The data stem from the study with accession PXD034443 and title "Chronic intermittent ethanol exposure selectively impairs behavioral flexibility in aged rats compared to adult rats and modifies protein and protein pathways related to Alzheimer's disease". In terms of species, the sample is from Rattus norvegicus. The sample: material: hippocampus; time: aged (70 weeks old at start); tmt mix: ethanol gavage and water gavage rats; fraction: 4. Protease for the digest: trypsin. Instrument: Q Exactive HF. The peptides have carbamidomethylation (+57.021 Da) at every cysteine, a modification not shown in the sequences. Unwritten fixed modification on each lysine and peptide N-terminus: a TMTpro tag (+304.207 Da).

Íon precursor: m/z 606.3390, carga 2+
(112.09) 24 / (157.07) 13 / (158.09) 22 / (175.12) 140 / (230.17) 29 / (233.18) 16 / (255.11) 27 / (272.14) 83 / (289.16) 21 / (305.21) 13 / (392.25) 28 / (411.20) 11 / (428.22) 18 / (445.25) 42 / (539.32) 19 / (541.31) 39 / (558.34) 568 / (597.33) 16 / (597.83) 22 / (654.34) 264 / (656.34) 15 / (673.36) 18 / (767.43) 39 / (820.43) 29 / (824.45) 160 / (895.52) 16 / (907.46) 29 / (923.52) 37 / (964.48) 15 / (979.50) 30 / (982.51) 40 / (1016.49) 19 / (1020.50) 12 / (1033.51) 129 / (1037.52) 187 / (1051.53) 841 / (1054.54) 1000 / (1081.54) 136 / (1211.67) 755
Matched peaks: 175.12 -> y1 +R, 289.16 -> y2 +N, 445.25 -> y4 +GV, 558.34 -> y5 +I, 673.36 -> y6 +D, 820.43 -> y7 +F, 392.25 -> b1 +S, 539.32 -> b2 +F, 654.34 -> b3 +D, 767.43 -> b4 +I, 824.45 -> b5 +G, 923.52 -> b6 +V, 158.09 -> y1-NH3, 272.14 -> y2-NH3, 428.22 -> y4-NH3, 541.31 -> y5-NH3, 656.34 -> y6-NH3, 895.52 -> a6, 597.33 -> prec-H2O²⁺, 597.83 -> prec-NH3²⁺, 1211.67 -> prec, 112.09 -> imm R-NH3, 305.21 -> tag ion
Likeliest peptide: SFDIGVNR
Confidence: secure
Not ruled out: n/a
Calculated mass: 1210.6631 Da | Backbone bonds with an ion: 7 of 7 | Source protein: Glycerophosphocholine cholinephosphodiesterase ENPP6 (Enpp6, B0BND0) | Location: 102-109 | Species: Rattus norvegicus | Precursor neutral mass: 1210.663 Da